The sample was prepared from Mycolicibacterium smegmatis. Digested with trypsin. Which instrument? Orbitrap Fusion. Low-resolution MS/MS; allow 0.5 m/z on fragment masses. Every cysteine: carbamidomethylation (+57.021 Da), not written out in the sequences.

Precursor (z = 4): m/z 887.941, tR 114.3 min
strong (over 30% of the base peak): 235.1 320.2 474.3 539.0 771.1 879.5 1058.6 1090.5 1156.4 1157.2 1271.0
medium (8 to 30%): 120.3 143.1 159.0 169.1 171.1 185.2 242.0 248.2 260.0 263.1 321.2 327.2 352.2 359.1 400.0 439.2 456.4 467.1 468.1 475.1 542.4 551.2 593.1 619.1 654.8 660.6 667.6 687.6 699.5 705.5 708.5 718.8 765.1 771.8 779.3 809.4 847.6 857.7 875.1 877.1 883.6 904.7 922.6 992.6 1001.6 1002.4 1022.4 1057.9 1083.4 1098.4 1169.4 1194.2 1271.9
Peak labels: y2 = 248.2, y4 = 474.3, y16^2+ = 922.6, y18^2+ = 1001.6, y21^2+ = 1156.4, y21^3+ = 771.1, y24^2+ = 1271.0, y24^3+ = 847.6, b2 = 263.1, b3 = 320.2, b4 = 467.1, a2 = 235.1, a4 = 439.2, p-H2O^4+ = 883.6, imm(F) = 120.3, y4 isotope = 475.1
Call: DFGFSTAIGIGGDPVIGTTHIDAIEAFEKDPETK
Match probability: 0.90
Alternatives: none
Molecular formula: C159H242N38O54
Calculated mass: 3547.7359 Da
Observed mass: 3547.735 Da